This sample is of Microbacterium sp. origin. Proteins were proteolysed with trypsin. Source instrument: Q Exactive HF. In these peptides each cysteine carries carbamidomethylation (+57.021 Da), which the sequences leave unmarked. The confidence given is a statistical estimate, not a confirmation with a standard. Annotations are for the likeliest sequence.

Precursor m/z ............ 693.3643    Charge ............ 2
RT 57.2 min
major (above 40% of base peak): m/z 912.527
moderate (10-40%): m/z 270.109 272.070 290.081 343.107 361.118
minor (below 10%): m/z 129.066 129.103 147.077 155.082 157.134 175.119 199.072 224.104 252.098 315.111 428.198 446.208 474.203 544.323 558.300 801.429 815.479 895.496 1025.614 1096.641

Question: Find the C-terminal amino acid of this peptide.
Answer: That is arginine (R).

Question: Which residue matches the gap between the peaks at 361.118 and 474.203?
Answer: Gap: 113.085 | Match: leucine or isoleucine (L/I) | Residue mass: 113.084

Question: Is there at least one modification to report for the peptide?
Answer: Negative.

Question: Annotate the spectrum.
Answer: 155.082 -> internal-PG, 175.119 -> y1, 272.070 -> b2-H2O, 290.081 -> b2, 343.107 -> b3-H2O, 361.118 -> b3, 446.208 -> a4, 474.203 -> b4, 544.323 -> y5, 815.479 -> y8, 895.496 -> y9-NH3, 912.527 -> y9, 1025.614 -> y10, 1096.641 -> y11

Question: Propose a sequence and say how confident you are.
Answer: ECAIPGTLGLAQR (secure)

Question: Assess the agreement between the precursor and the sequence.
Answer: The calculated m/z equals 693.3639; accordingly, the error equals +0.6 ppm.

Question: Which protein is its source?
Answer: DUF917 domain-containing protein (NMQ05_01570, A0ACD4B6C6, Microbacterium maritypicum), residues 205 to 217; it is shared, with other genes numbering 3.